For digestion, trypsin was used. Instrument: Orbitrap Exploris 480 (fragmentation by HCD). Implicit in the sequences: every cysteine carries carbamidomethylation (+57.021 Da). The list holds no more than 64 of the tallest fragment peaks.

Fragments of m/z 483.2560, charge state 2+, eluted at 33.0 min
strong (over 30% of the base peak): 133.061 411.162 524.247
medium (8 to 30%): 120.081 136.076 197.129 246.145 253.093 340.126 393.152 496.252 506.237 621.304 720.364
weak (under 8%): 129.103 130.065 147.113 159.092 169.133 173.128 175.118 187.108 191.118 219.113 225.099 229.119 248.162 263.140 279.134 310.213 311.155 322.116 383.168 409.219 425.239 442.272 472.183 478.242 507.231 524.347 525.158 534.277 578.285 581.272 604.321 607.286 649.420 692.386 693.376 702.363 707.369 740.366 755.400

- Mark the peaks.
  133.061 y1, 246.145 y2, 253.093 b2, 340.126 b3, 411.162 b4, 524.247 b5, 621.304 b6, 311.155 b6++, 720.364 b7, 229.119 y2-NH3, 425.239 y4-NH3, 322.116 b3-H2O, 393.152 b4-H2O, 506.237 b5-H2O, 702.363 b7-H2O, 225.099 a2, 383.168 a4, 496.252 a5, 169.133 PV-CO internal, 197.129 PV internal, 310.213 IPV internal, 409.219 HSAI internal

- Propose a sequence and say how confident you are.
  DHSAIPVIN
Chance of being right: 0.99
Next best: none found

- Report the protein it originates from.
  Aminopeptidase N (ANPEP, P15144), residues 649 to 657.

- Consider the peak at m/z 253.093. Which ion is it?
  The signal at m/z 253.093 is annotated b2: the first 2 residues (DH), charge 1+.

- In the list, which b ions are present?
  b2, b3, b4, b5, b6 and b7.

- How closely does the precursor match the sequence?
  The theoretical value, m/z 483.2562, yields a relative error of -0.4 ppm.